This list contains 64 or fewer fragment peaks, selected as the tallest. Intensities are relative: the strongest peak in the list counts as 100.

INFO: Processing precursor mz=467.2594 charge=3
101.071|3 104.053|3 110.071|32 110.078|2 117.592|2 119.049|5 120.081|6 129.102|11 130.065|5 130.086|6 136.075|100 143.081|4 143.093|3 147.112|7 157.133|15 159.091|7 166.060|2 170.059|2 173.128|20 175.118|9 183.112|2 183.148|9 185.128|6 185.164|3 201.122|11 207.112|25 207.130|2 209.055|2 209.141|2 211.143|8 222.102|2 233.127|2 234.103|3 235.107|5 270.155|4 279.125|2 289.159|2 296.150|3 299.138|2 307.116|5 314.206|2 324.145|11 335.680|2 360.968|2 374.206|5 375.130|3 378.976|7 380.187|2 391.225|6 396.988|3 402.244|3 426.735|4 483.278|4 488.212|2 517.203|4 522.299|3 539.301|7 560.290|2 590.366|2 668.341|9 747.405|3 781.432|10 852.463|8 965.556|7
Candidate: AYTVLAIEHLNR
Chance of being right: 99%
PTMs: none; Calculated mass: 1398.7619 Da; Error: -4.0 ppm; Backbone bonds with an ion: 9 of 11; Protein: histidine kinase (NITMOv2_0513, A0A0K2G7X2); Position in protein: 728-739; Taxon: Nitrospira moscoviensis; Measured neutral mass: 1398.756 Da
Ions assigned: 175.118 y1 +R, 289.159 y2 +N, 402.244 y3 +L, 539.301 y4 +H, 270.155 y4++, 668.341 y5 +E, 781.432 y6 +I, 852.463 y7 +A, 426.735 y7++, 965.556 y8 +L, 483.278 y8++, 235.107 b2 +AY, 207.112 a2, 157.133 int(LA-CO), 173.128 int(TV-CO), 183.112 int(TV-H2O), 185.128 int(LA), 201.122 int(TV), 314.206 int(TVL), 110.071 imm H, 136.075 imm Y

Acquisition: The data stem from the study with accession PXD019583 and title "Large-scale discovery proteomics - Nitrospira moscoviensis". Taxon: Nitrospira moscoviensis. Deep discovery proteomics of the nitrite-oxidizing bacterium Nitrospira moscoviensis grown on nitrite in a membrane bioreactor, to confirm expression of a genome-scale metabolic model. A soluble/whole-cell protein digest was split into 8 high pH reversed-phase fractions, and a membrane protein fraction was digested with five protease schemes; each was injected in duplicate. Experimental condition: run type: fraction series; strain: M-1; genome: NZ_CP011801.1; material: cells; medium: NOB mineral salts medium with nitrite; setting: membrane bioreactor, steady state; extract: soluble protein fraction, high pH reversed-phase fractionated; fraction: high pH fraction 8. The proteins had been digested by trypsin. Tandem mass spectra were obtained on Q Exactive.